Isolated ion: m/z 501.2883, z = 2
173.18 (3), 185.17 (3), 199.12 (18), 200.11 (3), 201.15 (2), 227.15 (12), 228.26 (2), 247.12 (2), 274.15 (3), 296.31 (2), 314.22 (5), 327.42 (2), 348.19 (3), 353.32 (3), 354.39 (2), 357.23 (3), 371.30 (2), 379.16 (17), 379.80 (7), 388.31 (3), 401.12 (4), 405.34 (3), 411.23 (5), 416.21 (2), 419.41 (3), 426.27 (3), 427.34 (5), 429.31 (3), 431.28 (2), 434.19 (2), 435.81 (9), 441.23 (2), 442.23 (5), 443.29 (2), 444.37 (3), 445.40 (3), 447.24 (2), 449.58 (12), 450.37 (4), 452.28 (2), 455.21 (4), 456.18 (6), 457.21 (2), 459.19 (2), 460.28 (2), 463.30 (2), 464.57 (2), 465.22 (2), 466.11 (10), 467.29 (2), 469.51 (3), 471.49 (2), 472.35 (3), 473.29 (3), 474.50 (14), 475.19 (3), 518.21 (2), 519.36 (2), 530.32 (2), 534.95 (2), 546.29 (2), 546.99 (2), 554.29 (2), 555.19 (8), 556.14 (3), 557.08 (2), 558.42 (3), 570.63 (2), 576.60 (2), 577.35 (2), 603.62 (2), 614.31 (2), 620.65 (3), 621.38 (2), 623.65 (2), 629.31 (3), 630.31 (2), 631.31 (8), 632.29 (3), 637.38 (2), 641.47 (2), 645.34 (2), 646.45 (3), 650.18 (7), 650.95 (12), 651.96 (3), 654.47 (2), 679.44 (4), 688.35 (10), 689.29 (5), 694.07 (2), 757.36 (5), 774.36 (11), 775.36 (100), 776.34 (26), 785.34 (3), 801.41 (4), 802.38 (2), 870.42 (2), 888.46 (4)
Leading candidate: LLSGFGLER(+10.01)
Certainty: 0.99
Chemical formula: C39[13C]6H74N8[15N]4O13 | Monoisotopic mass: 1000.5581 Da | Precursor mass error: +3.9 ppm | Protein: Tensin-1 (TNS1, Q9HBL0) | Protein positions: 568-576 | Observed mass: 1000.562 Da | Residues the ladder does not order: S3-G4, L7-E8
Assignments: 185.17 -> y1+; 427.34 -> y3+; 631.31 -> y5+; 775.36 -> y7+; 888.46 -> y8+; 227.15 -> b2+; 518.21 -> b5+; 757.36 -> y7-H2O+; 379.16 -> y7-H2O++; 870.42 -> y8-H2O+; 435.81 -> y8-H2O++; 199.12 -> a2+; 688.35 -> y6+ or b7+; 632.29 -> y5+ isotope; 776.34 -> y7+ isotope

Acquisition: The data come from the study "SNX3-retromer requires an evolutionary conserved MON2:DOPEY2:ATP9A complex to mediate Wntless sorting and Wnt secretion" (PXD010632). organism=Homo sapiens. Recorded for this sample: strain: RPE-1; material: cell lysate; extract: GFP nanotrap immunoprecipitation; silac channels: GFP (light), GFP-SNX3 (medium), GFP-SNX12 (heavy). Proteolytic enzyme: trypsin. For these measurements the instrument was LTQ Orbitrap Velos and fragmentation was done by CID. Fragment masses are of low resolution, good to about 0.5 m/z.